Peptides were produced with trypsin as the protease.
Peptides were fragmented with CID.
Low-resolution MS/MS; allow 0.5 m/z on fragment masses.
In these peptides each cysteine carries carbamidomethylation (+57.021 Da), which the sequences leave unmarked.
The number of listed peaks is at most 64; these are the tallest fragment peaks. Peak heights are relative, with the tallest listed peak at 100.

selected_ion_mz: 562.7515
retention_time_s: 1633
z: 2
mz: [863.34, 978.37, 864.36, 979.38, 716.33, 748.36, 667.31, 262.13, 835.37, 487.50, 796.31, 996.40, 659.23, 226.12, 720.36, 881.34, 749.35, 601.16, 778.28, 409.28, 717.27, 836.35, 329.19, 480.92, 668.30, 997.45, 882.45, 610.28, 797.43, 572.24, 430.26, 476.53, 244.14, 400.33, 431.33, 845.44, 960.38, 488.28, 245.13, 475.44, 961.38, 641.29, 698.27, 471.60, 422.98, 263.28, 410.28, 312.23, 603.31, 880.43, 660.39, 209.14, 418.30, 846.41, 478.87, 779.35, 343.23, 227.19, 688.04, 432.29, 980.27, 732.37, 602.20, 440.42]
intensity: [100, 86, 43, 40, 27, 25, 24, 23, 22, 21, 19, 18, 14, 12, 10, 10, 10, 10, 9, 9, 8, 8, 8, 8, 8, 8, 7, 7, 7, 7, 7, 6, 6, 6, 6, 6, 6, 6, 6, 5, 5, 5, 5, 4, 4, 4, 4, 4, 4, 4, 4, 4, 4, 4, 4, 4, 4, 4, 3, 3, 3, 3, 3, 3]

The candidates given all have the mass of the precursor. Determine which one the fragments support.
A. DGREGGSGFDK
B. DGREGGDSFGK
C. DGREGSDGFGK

Choose A, DGREGGSGFDK. How many b and y ions match? 13 for A, 7 for B and 9 for C.

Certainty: very strong
Fragment matches:
- b9, 863.34
- b10, 978.37
- b9+i, 864.36
- b10+i, 979.38
- b8, 716.33
- y7, 667.31
- y2, 262.13
- a9, 835.37
- y8, 796.31
- b7, 659.23
- y8-H2O, 778.28
- y3, 409.28
- b8+i, 717.27
- b3, 329.19
- y7+i, 668.30
- y6, 610.28
- y8+i, 797.43
- b6, 572.24
- a4, 430.26
- y2-H2O, 244.14
- b9-H2O, 845.44
- b10-H2O, 960.38
- b7-H2O, 641.29
- b8-H2O, 698.27
- b3-NH3, 312.23
- b7+i, 660.39